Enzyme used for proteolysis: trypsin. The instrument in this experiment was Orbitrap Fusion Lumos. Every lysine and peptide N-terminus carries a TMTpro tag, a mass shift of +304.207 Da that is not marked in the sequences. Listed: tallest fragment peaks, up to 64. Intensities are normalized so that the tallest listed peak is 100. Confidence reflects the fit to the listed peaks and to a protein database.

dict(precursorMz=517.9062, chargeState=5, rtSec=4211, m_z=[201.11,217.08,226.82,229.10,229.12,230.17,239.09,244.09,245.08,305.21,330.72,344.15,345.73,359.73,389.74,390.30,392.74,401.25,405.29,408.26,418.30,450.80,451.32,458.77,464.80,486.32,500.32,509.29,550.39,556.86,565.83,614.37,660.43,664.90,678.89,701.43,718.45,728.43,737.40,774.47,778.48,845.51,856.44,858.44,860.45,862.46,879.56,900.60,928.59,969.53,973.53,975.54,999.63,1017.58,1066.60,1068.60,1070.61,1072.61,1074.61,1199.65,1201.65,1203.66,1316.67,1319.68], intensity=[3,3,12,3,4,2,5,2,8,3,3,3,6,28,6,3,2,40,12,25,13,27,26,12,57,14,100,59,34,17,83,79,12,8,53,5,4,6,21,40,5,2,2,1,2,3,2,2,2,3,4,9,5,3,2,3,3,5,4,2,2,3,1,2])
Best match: RGSLPIALDEVITDGHKR
Probability correct: 0.99
Runners-up: -
Molecular formula: C101[13C]14H195N29[15N]4O33 | Theoretical neutral mass: 2584.4946 Da | Mass error: +0.0 ppm | Intensity explained: 68% | Bonds covered: 11 of 17 | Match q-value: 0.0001 | Order taken from the database: R1-L4, G15-R18
Interpreted peaks:
- 500.32: b_7 2+
- 565.83: y_7 2+
- 614.37: b_9 2+
- 509.29: y_6 2+
- 464.80: b_6 2+
- 678.89: b_10 2+
- 401.25: y_4 2+
- 359.73: b_4 2+
- 408.26: b_5 2+
- 737.40: y_10 2+
- 556.86: b_8 2+
- 458.77: y_5 2+
- 245.08: internal-DE
- 728.43: b_11 2+
- 701.43: b_4-NH3
- 999.63: b_7
- 229.12: internal-LD
- 718.45: b_4
- 217.08: internal-TD
- 344.15: internal-DEV
- 1017.58: y_6
- 305.21: cleaved tag
- 392.74: y_4-NH3 2+
- 928.59: b_6
- 900.60: a_6